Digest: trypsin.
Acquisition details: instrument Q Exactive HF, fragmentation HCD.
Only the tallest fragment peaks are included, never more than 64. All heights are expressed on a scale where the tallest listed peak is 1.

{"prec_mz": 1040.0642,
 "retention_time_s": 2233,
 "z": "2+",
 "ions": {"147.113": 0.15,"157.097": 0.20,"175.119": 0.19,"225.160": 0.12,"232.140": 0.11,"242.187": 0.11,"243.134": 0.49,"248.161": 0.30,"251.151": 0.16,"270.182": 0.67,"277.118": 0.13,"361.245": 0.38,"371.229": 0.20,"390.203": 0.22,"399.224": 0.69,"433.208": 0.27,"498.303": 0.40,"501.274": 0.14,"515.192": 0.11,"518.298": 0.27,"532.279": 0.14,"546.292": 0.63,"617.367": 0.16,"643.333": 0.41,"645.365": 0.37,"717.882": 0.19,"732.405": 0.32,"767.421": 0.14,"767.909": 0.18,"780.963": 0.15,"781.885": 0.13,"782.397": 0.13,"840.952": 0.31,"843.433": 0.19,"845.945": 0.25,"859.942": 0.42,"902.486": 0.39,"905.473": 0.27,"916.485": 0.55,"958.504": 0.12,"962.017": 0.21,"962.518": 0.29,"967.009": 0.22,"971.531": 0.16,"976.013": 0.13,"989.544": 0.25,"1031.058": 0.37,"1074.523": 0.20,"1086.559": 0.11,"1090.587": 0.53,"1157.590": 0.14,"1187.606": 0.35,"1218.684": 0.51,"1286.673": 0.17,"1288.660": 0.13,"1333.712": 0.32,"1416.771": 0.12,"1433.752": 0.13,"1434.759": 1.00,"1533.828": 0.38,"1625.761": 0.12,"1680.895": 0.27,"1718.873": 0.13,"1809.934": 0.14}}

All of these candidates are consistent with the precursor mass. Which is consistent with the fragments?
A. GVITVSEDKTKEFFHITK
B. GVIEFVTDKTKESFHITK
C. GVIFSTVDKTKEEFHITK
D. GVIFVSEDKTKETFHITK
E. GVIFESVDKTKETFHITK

Candidate B, GVIEFVTDKTKESFHITK. For the b and y ions, the match counts are 17 for A, 26 for B, 16 for C, 19 for D and 21 for E.

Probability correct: 99%
Peak identities: 147.113 y1; 157.097 b2; 242.187 a3; 243.134 int IE; 248.161 y2; 251.151 int HI; 270.182 b3; 277.118 int EF; 361.245 y3; 371.229 a4; 390.203 int IEF; 399.224 b4; 498.303 y4; 518.298 a5; 546.292 b5; 617.367 a6; 645.365 b6; 717.882 b13^2; 732.405 y6; 767.421 y13^2; 840.952 y14^2; 843.433 b8-H2O; 859.942 b15^2; 905.473 y15^2; 916.485 b16^2; 962.017 y16^2; 962.518 y16^2 iso1; 967.009 b17^2; 1031.058 parent-H2O^2; 1090.587 b10; 1218.684 b11; 1333.712 y11; 1434.759 b13; 1533.828 y13; 1680.895 y14; 1718.873 b15; 1809.934 y15